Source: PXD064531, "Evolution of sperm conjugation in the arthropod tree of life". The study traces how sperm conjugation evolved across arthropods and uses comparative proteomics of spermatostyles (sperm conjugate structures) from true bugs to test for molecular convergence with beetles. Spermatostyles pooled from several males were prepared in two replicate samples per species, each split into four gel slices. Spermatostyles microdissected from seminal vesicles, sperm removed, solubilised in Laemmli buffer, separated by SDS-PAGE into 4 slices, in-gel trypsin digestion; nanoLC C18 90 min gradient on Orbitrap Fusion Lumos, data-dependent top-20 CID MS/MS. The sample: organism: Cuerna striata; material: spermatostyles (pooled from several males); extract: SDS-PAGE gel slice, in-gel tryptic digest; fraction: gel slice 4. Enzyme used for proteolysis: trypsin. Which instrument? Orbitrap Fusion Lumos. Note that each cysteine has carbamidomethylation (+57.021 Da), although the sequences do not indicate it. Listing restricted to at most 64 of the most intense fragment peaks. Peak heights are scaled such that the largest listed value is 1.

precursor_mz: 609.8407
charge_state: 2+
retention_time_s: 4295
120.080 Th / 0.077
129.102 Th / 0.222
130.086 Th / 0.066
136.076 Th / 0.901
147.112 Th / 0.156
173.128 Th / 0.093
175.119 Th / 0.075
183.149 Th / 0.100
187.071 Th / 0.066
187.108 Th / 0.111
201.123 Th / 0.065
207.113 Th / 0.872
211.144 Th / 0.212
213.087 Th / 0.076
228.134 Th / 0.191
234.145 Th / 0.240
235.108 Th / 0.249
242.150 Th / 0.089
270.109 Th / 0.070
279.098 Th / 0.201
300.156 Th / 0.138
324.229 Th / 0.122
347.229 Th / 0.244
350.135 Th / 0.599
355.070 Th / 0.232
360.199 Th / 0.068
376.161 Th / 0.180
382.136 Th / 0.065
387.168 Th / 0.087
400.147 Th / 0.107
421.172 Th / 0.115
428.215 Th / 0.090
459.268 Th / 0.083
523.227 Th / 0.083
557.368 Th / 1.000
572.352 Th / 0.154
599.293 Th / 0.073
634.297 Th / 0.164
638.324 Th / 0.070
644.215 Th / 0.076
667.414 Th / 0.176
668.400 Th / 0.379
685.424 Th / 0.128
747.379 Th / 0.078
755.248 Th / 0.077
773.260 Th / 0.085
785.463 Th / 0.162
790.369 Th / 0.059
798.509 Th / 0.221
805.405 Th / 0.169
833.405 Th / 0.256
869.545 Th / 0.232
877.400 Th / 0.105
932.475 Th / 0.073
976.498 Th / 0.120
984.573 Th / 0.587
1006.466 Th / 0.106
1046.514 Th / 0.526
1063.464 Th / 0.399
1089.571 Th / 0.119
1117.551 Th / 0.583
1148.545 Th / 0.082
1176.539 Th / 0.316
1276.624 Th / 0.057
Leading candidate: AYDALQPIISK
Match confidence: near certain
Close rivals: none in contention
Chemical formula: C56H91N13O17 | Matched intensity: 58% | Observed mass: 1217.667 Da | Peptide ends: one end was not made by the enzyme
Fragment ions: 129.102: y1-H2O, 130.086: y1-NH3, 136.076: imm(Y), 147.112: y1, 173.128: internal IS-CO, 183.149: internal PI-CO, 187.071: internal DA, 201.123: internal IS, 207.113: a2, 211.144: internal PI, 234.145: y2, 235.108: b2, 242.150: internal LQ, 279.098: internal YD, 300.156: internal DAL, 324.229: internal PII, 347.229: y3, 350.135: b3, 421.172: b4, 428.215: internal DALQ, 557.368: y5, 667.414: y6-H2O, 668.400: y6-NH3, 685.424: y6, 798.509: y7, 869.545: y8, 984.573: y9